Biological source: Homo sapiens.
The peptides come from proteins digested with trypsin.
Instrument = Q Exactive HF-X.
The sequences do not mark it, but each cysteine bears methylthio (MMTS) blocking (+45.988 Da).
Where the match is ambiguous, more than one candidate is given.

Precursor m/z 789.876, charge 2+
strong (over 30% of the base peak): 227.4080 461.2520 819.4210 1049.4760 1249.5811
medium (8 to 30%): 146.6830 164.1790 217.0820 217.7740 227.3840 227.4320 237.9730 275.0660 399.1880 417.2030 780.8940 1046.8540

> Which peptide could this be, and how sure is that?
- TDISLDDPNFWQK	0.99

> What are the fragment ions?
b2+ 217.08, b4-H2O+ 399.19, b4+ 417.20, y3+ 461.25, y6+ 819.42, y8+ 1049.48, y10+ 1249.58

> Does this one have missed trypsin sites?
Count: 0.